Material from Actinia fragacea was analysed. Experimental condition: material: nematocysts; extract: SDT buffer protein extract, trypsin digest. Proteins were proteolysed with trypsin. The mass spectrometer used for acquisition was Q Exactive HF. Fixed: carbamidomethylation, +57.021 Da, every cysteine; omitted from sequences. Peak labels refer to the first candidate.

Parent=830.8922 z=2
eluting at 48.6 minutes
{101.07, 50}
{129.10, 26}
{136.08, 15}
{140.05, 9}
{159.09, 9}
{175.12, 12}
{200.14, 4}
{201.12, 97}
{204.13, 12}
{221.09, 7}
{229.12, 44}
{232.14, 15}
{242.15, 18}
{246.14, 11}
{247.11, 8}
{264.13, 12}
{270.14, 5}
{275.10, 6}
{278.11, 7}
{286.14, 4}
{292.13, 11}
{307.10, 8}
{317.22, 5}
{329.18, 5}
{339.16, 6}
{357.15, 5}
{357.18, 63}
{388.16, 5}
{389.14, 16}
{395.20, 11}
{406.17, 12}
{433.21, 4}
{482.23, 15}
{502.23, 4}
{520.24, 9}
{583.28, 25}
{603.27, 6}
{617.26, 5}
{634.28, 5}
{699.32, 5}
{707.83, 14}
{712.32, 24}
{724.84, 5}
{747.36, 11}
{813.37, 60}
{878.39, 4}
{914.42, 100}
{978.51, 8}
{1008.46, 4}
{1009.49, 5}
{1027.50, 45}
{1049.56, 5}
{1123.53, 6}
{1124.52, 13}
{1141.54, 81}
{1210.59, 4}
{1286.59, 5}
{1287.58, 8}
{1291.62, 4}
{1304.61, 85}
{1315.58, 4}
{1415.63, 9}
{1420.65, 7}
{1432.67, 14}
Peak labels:
imm(Q)	101.07
imm(Y)	136.08
y1	175.12
a2	201.12
internal YG	221.09
b2	229.12
y2	232.14
internal IQ	242.15
internal QY-CO	264.13
internal YN	278.11
internal QY	292.13
a3	329.18
b3-H2O	339.16
b3	357.18
y3	395.20
internal QYN	406.17
y4	482.23
b4-H2O	502.23
b4	520.24
y5	583.28
b5-NH3	617.26
b5	634.28
y12-H2O 2+	707.83
y6	712.32
b6	747.36
y7	813.37
y8	914.42
y9-H2O	1009.49
y9	1027.50
y10-H2O	1123.53
y10-NH3	1124.52
y10	1141.54
y11-H2O	1286.59
y11-NH3	1287.58
y11	1304.61
y12-NH3	1415.63
y12	1432.67
Ranked matches:
- DIQYNLTTETSYGR [0.99]
Molecular formula: C71H109N19O27
Calculated mass: 1659.7740 Da
Intensity explained: 83%
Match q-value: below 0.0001
Protein: Trifunctional enzyme subunit alpha, mitochondrial (LOC116304116, A0A6P8ITU5)
Position in protein: 277-290
Precursor neutral mass: 1659.770 Da
Stretches of unproven order: D1-I2